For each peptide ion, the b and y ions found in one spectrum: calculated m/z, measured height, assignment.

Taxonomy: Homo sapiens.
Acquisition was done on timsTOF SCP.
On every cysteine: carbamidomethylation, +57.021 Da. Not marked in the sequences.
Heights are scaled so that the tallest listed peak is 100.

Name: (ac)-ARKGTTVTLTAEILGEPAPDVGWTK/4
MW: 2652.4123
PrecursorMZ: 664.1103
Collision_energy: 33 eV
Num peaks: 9
329.188 48 b(6)++
590.330 65 y(5)
635.327 100 y(12)++
657.368 94 b(6)
692.893 53 b(13)++
705.357 67 y(6)
777.946 58 b(15)++
926.512 35 b(18)++
1099.542 58 y(10)

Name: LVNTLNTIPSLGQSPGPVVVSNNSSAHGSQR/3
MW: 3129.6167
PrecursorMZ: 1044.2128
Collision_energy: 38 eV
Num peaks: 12
327.203 49 b(3)
428.250 74 b(4)
541.334 76 b(5)
622.292 100 y(12)++
655.377 38 b(6)
756.425 39 b(7)
869.509 60 b(8)
982.980 56 y(20)++
1131.565 56 y(23)++
1188.107 66 y(24)++
1238.631 41 y(25)++
1438.790 40 b(14)

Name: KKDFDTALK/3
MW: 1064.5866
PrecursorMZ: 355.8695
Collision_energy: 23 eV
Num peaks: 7
260.197 74 y(2)
331.234 71 y(3)
405.206 54 y(7)++
432.282 60 y(4)
469.253 100 y(8)++
547.309 52 y(5)
694.377 50 y(6)

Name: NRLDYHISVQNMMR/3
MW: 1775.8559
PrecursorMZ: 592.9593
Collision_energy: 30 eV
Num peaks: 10
400.196 100 b(6)++
499.262 29 b(4)
500.254 80 b(8)++
549.788 62 b(9)++
662.326 64 b(5)
670.839 40 b(11)++
679.301 20 y(5)
778.370 24 y(6)
865.402 45 y(7)
978.486 22 y(8)

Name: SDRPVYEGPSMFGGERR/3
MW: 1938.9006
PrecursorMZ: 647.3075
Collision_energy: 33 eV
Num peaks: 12
359.167 22 b(3)
501.238 58 b(9)++
547.264 66 y(10)++
574.306 47 y(5)
610.274 23 b(11)++
683.808 100 b(12)++
718.352 32 b(6)
721.374 34 y(6)
791.378 38 y(14)++
847.394 50 b(7)
869.428 21 y(15)++
1036.499 39 y(9)

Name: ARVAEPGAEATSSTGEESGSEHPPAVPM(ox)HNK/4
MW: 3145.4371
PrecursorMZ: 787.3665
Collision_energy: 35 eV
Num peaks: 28
398.251 51 b(4)
441.227 66 b(9)++
476.746 100 b(10)++
503.761 63 y(9)++
527.270 63 b(11)++
527.294 59 b(5)
570.786 58 b(12)++
572.290 51 y(10)++
614.302 43 b(13)++
642.303 61 y(5)
664.826 39 b(14)++
681.368 39 b(7)
708.838 71 y(13)++
741.371 31 y(6)
752.354 39 y(14)++
752.405 48 b(8)
757.858 61 b(16)++
816.875 54 y(15)++
881.397 48 y(16)++
881.448 54 b(9)
909.907 82 y(17)++
952.485 48 b(10)
960.431 36 y(18)++
1003.947 52 y(19)++
1006.514 58 y(9)
1047.463 41 y(20)++
1053.532 57 b(11)
1097.987 42 y(21)++

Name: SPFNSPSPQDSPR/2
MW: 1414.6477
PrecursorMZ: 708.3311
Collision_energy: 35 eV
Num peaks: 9
332.160 94 b(3)
359.204 100 y(3)
446.203 57 b(4)
533.235 98 b(5)
699.342 60 y(6)
814.373 68 b(8)
883.427 52 y(8)
970.459 74 y(9)
1084.502 80 y(10)

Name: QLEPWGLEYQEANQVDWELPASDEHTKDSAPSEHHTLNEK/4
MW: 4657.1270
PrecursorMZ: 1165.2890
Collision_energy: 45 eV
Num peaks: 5
276.155 4 y(2)
1165.536 100 y(21)++
1244.595 24 b(10)
1464.671 23 y(13)
1486.687 21 y(26)++

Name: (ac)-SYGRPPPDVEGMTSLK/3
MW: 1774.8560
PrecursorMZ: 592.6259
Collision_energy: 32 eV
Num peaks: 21
302.148 38 b(5)++
347.229 42 y(3)
350.135 42 b(3)
448.277 32 y(4)
490.242 23 y(9)++
506.236 27 b(4)
506.248 39 b(9)++
579.317 29 y(5)
587.295 82 y(11)++
603.289 34 b(5)
635.821 69 y(12)++
636.339 100 y(6)
700.341 19 b(6)
742.382 26 y(14)++
765.381 58 y(7)
823.914 51 y(15)++
864.450 41 y(8)
912.421 54 b(8)
979.477 28 y(9)
1011.489 22 b(9)
1076.529 23 y(10)

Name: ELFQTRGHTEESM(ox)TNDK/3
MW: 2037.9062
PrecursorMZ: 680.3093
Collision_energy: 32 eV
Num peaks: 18
243.134 63 b(2)
262.140 59 y(2)
376.183 55 y(3)
477.230 34 y(4)
485.249 79 b(8)++
535.773 98 b(9)++
624.266 54 y(5)
664.815 69 b(11)++
711.298 55 y(6)
761.334 100 y(13)++
781.849 32 b(13)++
825.363 19 y(14)++
832.431 29 b(7)
840.340 58 y(7)
898.897 75 y(15)++
946.908 76 b(16)++
969.383 41 y(8)
1070.431 27 y(9)

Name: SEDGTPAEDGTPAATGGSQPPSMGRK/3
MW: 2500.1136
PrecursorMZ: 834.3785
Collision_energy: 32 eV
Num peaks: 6
217.082 59 b(2)
490.178 74 b(5)
658.268 53 b(7)
772.413 61 y(7)
1006.479 100 y(21)++
1143.027 87 y(24)++

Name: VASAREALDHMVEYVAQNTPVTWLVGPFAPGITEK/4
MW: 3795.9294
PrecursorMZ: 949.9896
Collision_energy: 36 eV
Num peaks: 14
274.158 50 y(5)++
377.203 50 y(3)
480.263 92 y(9)++
558.308 72 y(11)++
640.824 58 b(12)++
644.361 63 y(6)
685.363 29 b(7)
707.890 68 y(13)++
715.398 30 y(7)
959.520 69 y(9)
1016.541 54 y(10)
1043.505 55 b(19)++
1115.609 56 y(11)
1192.089 100 b(22)++

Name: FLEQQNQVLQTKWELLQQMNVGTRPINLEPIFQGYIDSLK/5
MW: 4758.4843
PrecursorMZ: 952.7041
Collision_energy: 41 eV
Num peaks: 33
260.197 17 y(2)
261.160 30 b(2)
347.229 38 y(3)
390.202 29 b(3)
462.245 35 y(8)++
462.256 28 y(4)
518.261 24 b(4)
535.779 42 y(9)++
575.340 8 y(5)
640.848 100 y(11)++
646.320 38 b(5)
729.391 33 b(12)++
738.403 31 y(6)
760.362 28 b(6)
795.425 67 y(7)
886.952 24 b(14)++
888.421 34 b(7)
923.483 32 y(8)
943.494 42 b(15)++
987.489 18 b(8)
1000.036 43 b(16)++
1064.065 26 b(17)++
1070.552 37 y(9)
1081.086 16 y(19)++
1100.573 25 b(9)
1128.095 33 b(18)++
1130.620 19 y(20)++
1187.642 28 y(21)++
1253.162 10 y(22)++
1280.688 8 y(11)
1300.171 19 b(21)++
1329.680 12 b(11)
1409.731 26 y(12)